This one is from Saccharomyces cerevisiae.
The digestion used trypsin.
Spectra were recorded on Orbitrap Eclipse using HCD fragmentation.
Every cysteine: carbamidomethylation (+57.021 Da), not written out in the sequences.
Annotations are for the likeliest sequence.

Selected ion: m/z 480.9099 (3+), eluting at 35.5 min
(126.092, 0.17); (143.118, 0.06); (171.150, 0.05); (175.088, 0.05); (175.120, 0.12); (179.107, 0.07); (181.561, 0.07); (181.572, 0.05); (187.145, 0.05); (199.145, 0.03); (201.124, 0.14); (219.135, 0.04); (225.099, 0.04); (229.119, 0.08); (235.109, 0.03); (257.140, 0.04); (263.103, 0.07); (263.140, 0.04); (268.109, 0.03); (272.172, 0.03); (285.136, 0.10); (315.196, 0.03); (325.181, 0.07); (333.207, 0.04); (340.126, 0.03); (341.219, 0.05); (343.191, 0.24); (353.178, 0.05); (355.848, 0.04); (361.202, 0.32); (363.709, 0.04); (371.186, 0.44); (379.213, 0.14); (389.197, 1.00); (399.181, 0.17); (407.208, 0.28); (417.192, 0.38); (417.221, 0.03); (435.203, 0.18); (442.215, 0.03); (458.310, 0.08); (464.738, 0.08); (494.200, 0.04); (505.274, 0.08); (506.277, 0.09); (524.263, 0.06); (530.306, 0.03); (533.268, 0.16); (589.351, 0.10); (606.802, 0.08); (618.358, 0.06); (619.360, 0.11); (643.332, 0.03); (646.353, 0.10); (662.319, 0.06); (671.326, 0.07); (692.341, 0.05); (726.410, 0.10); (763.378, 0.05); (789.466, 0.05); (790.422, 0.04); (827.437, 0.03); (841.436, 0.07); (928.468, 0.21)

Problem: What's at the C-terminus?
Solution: Arginine (R).

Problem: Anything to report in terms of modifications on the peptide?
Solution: Yes, the peptide carries acetylation on K9.

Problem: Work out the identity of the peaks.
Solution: 126.092 = immonium K(ac)-NH3, 143.118 = immonium K(ac), 175.120 = y1, 201.124 = a2, 229.119 = b2, 340.126 = int(HSD), 355.848 = y8(3+), 363.709 = y5(2+), 458.310 = y3, 464.738 = y7(2+), 524.263 = y8-H2O(2+), 533.268 = y8(2+), 589.351 = y4, 606.802 = y9(2+), 662.319 = y10-H2O(2+), 671.326 = y10(2+), 726.410 = y5, 841.436 = y6, 928.468 = y7

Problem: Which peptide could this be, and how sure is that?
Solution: VEFHSDHMK[Acetyl]IR, 99%